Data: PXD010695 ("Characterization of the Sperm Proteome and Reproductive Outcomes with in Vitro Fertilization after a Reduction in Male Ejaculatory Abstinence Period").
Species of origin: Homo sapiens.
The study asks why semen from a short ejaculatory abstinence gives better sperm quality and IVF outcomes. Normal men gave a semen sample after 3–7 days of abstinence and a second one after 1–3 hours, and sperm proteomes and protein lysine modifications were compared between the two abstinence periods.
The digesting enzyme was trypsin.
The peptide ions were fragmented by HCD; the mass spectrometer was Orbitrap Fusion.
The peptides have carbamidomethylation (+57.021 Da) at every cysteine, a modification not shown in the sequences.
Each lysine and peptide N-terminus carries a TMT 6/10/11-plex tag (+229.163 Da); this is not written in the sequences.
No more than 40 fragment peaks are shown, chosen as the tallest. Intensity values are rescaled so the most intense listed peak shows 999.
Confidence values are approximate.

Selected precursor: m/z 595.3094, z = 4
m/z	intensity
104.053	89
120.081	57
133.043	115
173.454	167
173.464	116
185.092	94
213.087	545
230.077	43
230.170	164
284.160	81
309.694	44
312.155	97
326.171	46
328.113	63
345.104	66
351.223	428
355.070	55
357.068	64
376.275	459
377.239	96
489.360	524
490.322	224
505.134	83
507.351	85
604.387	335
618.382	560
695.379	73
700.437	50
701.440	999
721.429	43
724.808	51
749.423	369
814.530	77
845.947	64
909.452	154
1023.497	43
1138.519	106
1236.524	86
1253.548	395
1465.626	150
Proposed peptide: FLQMCNDDPDVLPDLK, confident
Mods: only the fixed ones; Precursor error: +0.9 ppm; Cleavages seen: 14 of 15; Source protein: 2-oxoglutarate dehydrogenase complex component E1 (OGDH, Q02218); Location: 798-813; Taxon: Homo sapiens; Residues the ladder does not order: P9-D10
Peak annotations: 376.275 is y1 | 489.360 is y2 | 604.387 is y3 | 701.440 is y4 | 351.223 is y4++ | 814.530 is y5 | 377.239 is b1 | 490.322 is b2 | 618.382 is b3 | 749.423 is b4 | 909.452 is b5 | 1023.497 is b6 | 1138.519 is b7 | 1253.548 is b8 | 1465.626 is b10 | 1236.524 is b8-NH3 | 721.429 is a4 | 185.092 is internal-DP-CO | 213.087 is internal-DP | 230.077 is internal-ND | 312.155 is internal-PDV | 326.171 is internal-LPD | 328.113 is internal-DDP | 345.104 is internal-NDD | 505.134 is internal-CNDD | 104.053 is imm. M | 120.081 is imm. F | 133.043 is imm. C(cam) | 230.170 is tag ion